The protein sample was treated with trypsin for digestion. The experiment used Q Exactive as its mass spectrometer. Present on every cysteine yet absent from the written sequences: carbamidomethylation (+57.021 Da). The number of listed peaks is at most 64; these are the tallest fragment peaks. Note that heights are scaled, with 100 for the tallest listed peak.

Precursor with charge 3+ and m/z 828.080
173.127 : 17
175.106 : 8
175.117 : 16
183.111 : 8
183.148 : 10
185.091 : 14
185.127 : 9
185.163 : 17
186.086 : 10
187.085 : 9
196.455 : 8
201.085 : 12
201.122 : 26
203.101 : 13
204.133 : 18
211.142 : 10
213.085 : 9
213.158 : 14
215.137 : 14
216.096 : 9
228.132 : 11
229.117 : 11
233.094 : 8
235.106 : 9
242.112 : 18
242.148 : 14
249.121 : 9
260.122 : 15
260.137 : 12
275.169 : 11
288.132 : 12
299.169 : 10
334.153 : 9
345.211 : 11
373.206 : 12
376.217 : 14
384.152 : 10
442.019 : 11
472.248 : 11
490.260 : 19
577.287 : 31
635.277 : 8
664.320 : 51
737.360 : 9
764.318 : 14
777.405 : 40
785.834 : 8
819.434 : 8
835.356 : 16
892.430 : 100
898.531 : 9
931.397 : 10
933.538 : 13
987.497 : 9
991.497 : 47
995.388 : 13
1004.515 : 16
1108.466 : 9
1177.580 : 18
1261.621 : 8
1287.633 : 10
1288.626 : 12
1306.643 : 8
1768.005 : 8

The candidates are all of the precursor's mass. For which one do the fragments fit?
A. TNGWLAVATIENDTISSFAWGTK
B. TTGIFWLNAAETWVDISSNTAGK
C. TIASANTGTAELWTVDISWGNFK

B, TTGIFWLNAAETWVDISSNTAGK. A count of matched b and y ions gives 1 for A, 15 for B and 2 for C.

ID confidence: very strong, 99%
Assigned peaks:
173.127  internal IS-CO
175.106  a2
183.111  internal IS-H2O
185.091  b2-H2O
186.086  internal NA
201.085  internal AE
201.122  internal IS
203.101  b2
204.133  y2
216.096  internal NT
228.132  internal LN
229.117  internal DI
242.112  b3-H2O
260.122  b3
260.137  internal TW-CO
275.169  y3
288.132  internal TW
299.169  internal LNA
334.153  internal FW
345.211  a4
373.206  b4
376.217  y4
472.248  y5-H2O
490.260  y5
577.287  y6
664.320  y7
777.405  y8
819.434  b7
892.430  y9
991.497  y10
1004.515  b9
1177.580  y11
1287.633  b12-H2O
1288.626  b12-H2O iso1